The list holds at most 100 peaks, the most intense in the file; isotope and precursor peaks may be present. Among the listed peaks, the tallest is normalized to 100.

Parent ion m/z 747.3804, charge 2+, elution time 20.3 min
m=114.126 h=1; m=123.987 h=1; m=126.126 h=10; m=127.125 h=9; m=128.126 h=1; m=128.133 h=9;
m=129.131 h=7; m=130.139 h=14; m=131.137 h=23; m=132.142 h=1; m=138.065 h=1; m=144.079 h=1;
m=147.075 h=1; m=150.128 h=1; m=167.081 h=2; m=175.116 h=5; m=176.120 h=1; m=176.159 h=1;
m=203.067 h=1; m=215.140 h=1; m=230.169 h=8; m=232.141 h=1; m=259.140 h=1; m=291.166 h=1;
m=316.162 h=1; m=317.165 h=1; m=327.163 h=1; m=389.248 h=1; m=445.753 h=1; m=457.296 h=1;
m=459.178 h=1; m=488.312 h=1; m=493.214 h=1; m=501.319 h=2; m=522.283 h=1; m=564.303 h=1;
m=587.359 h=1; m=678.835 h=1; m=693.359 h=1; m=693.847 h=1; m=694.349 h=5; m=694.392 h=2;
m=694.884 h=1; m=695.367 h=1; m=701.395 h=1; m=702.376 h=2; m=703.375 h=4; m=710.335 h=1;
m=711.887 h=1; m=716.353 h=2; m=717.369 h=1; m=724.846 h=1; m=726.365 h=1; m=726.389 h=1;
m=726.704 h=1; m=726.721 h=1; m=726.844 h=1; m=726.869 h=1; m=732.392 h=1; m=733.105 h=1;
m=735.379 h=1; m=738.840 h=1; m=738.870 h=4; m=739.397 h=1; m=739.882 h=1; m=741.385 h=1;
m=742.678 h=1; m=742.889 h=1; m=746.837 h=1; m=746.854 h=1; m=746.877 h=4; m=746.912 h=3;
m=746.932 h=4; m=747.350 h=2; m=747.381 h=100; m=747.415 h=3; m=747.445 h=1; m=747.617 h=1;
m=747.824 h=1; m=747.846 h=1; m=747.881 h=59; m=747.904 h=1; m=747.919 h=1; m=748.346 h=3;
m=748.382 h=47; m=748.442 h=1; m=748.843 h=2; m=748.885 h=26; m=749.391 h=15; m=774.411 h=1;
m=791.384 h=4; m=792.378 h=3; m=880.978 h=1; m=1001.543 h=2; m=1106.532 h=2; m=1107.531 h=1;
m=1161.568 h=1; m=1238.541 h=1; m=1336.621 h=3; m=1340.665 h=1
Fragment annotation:
175.116	y1+ +R
493.214	y4+ +C[Carbamidomethyl]GT
791.384	y7+ +AVQ
1106.532	y10+ +LSD
501.319	b3+ +[TMT6plex]-GTL
703.375	b5+ +SD
774.411	b6+ +A
1001.543	b8+ +VQ
1161.568	b9+ +C[Carbamidomethyl]
259.140	y2-NH3+
316.162	y3-NH3+
738.870	parent-NH3++
747.381	parent++
230.169	cleaved tag
126.126	reporter ion
127.125	reporter ion
128.126	reporter ion
128.133	reporter ion
129.131	reporter ion
130.139	reporter ion
131.137	reporter ion
132.142	reporter ion 13C
176.120	y1+ 13C
1107.531	y10+ 13C
Potential peptides:
  [TMT6plex]-GTLSDAVQC[Carbamidomethyl]GTR: 99%
Mods: a TMT 6/10/11-plex tag on the N-terminus and carbamidomethylation on C9; Explained intensity: 47%; Bond coverage: 7 of 11; Protein match: Uncharacterized protein (HaLaN_06514, A0A699YTP8); Residues: 341-352; Precursor neutral mass: 1492.746 Da; Residues the ladder does not order: G1-T2, S4-D5, V7-Q8, G10-T11

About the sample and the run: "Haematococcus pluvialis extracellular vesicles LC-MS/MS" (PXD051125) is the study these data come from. The study profiles the proteins of extracellular vesicles isolated from the culture medium of the microalga Haematococcus pluvialis at three growth stages (green vegetative motile, green nonmotile, red nonmotile cyst), grown under high light and sodium acetate stress. Two biological replicates per stage were TMT-labelled, pooled, and fractionated by HPLC before LC-MS/MS. Experimental condition: organism: Haematococcus pluvialis; material: extracellular vesicles from culture medium; treatment: high light (350 µmol/m2/s) and sodium acetate (45 mM) stress; extract: exosome protein extraction kit, tryptic peptides; method: TMT labelling, HPLC fractionation, LC-MS/MS. enzyme=trypsin.